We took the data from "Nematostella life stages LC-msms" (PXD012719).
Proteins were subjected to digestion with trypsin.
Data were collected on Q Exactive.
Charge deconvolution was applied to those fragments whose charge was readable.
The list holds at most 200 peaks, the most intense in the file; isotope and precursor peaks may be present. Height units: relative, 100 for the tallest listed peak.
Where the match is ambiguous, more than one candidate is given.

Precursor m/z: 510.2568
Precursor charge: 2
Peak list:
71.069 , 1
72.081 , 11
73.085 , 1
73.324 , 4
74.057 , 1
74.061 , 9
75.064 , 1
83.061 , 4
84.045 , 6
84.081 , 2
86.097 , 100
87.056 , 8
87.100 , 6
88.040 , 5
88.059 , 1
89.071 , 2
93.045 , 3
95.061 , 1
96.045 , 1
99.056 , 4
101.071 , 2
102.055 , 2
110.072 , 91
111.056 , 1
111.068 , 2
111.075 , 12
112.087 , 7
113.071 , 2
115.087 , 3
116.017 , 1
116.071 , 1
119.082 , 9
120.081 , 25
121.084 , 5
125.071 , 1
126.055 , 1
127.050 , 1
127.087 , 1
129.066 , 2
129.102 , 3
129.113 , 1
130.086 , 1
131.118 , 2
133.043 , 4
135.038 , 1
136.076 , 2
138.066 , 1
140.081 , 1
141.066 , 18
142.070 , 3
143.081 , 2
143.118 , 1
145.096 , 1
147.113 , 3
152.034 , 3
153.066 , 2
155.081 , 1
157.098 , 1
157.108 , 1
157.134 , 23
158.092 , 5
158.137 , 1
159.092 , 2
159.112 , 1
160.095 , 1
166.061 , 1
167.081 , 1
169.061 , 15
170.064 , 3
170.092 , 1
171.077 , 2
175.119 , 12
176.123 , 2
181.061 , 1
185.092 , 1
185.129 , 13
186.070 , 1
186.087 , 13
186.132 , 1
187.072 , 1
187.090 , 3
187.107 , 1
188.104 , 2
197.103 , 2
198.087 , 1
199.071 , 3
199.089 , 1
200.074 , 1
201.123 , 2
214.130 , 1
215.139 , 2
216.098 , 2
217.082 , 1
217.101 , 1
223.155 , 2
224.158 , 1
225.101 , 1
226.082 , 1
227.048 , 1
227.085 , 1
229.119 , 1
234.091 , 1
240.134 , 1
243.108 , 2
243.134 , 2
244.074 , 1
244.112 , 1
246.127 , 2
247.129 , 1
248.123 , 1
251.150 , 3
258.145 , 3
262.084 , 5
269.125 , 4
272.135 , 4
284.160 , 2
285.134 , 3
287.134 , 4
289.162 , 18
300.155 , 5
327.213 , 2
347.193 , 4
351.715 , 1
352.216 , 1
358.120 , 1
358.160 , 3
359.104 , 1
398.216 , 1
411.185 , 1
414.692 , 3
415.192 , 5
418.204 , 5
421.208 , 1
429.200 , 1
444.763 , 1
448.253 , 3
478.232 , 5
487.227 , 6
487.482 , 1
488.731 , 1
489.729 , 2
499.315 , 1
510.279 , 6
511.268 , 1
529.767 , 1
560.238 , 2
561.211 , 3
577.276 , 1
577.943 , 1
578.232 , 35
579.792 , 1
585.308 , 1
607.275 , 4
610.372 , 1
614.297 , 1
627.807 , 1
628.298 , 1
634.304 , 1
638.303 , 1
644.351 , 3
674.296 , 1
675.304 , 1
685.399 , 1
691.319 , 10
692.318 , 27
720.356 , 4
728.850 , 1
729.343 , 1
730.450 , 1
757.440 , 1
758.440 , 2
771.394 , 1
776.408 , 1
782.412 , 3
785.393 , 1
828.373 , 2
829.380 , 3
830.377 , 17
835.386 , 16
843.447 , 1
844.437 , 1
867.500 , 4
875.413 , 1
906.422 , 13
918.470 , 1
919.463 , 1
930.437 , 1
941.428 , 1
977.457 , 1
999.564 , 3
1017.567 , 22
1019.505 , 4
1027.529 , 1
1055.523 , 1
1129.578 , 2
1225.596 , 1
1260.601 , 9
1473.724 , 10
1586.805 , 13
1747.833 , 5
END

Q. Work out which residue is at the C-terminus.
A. Lysine [K].

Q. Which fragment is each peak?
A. 84.05 = immonium E-H2O, 84.08 = immonium K-NH3, 86.10 = immonium L/I, 87.10 = immonium L/I isotope, 88.04 = immonium D, 102.06 = immonium E, 129.10 = y1-H2O, 130.09 = y1-NH3, 147.11 = y1, 157.13 = a2, 158.14 = a2 isotope, 185.13 = b2, 186.13 = b2 isotope, 258.15 = y2-H2O, 300.16 = b3, 347.19 = y3, 358.16 = internal-DLE, 429.20 = internal-ADLE, 478.23 = y4, 607.28 = y5, 720.36 = y6, 835.39 = y7, 906.42 = y8, 1019.51 = prec

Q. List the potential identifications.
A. IADLEMAEK (99%)

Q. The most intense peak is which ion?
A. mz=86.097; ion=immonium L/I; description=the immonium ion of leucine or isoleucine

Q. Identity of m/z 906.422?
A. The ion y8 accounts for m/z 906.422: the last 8 residues (ADLEMAEK), charge 1+.

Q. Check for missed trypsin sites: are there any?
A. No site was missed.